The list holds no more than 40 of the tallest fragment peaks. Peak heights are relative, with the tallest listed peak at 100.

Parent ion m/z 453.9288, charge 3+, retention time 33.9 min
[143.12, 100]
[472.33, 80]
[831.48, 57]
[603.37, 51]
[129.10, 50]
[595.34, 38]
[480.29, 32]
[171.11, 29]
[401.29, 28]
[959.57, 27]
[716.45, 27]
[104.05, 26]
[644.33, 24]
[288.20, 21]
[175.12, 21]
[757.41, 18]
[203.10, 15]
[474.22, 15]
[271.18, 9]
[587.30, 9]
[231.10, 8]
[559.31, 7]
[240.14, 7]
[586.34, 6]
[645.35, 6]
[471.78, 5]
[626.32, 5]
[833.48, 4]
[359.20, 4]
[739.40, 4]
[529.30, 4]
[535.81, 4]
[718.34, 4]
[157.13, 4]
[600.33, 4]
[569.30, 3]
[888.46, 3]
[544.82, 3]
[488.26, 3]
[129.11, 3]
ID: AVTEKDIMAILR
Certainty: firm, 99%
Chemical formula: C59H106N16O18S
Precursor mass error: +4.0 ppm
Share of listed intensity explained: 87%
Bonds covered: 10 of 11
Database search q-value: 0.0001
Protein match: Alcohol dehydrogenase (SAMN02745219_01399, A0A1M6F877)
Observed mass: 1358.765 Da
Matched peaks: 175.12 = y1, 288.20 = y2, 401.29 = y3, 472.33 = y4, 603.37 = y5, 716.45 = y6, 831.48 = y7, 959.57 = y8, 480.29 = y8++, 544.82 = y9++, 595.34 = y10++, 171.11 = b2, 529.30 = b5, 644.33 = b6, 757.41 = b7, 888.46 = b8, 271.18 = y2-NH3, 586.34 = y5-NH3, 471.78 = y8-NH3++, 535.81 = y9-H2O++, 626.32 = b6-H2O, 739.40 = b7-H2O, 143.12 = a2, 203.10 = int TE-CO, 231.10 = int TE, 474.22 = int TEKD, 488.26 = int KDIM, 104.05 = immonium M, 129.11 = immonium R

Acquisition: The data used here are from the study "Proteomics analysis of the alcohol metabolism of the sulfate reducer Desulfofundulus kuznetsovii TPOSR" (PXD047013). Sample: Desulfofundulus sp. TPOSR. The sample: strain: TPOSR (DSM 110707); genome: GCF_011393055.1; material: cells; treatment: lactate (20 mM) as electron donor; time: mid-exponential phase. enzyme=trypsin. Instrument: Orbitrap Exploris 480; fragmentation: HCD.